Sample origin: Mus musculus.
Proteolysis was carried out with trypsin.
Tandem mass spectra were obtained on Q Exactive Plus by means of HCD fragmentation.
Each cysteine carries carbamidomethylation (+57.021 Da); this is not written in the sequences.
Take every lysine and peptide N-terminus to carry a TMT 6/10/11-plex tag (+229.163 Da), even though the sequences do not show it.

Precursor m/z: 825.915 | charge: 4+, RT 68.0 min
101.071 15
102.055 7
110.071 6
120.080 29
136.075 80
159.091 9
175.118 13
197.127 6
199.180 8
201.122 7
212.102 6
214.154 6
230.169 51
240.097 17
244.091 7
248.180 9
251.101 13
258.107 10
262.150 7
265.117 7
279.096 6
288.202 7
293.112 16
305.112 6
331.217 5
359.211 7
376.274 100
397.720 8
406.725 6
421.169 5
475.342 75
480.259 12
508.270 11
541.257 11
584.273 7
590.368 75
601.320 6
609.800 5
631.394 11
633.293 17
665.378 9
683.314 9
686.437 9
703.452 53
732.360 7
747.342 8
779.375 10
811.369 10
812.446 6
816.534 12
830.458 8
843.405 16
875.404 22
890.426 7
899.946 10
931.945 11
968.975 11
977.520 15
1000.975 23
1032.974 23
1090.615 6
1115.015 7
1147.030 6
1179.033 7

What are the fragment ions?
y1: 376.274
y2: 475.342
y3: 590.368
y4: 703.452
y5: 816.534
b1: 359.211
b8++: 609.800
b9++: 683.314
b10++: 747.342
b11++: 811.369
b12++: 875.404
b13++: 931.945
b15++: 1032.974
b17++: 1179.033
a1: 331.217
internal LS: 201.122
internal EQ-H2O: 240.097
internal DQ: 244.091
internal DY-CO: 251.101
internal EQ: 258.107
internal YE-CO: 265.117
internal DY: 279.096
internal YE: 293.112
internal YEQ: 421.169
immonium Q: 101.071
immonium E: 102.055
immonium Y: 136.075
cleaved tag: 230.169

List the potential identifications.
{"EM(+15.99)AEIRDQM(+15.99)QQQLSDYEQLLDVK": "99%"}

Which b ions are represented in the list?
b1, b8, b9, b10, b11, b12, b13, b15 and b17.

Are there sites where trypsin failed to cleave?
1 altogether: after R6.

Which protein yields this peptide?
Lamin-B1 (Lmnb1, P14733), residues 346 to 368.

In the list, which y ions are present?
y1, y2, y3, y4 and y5.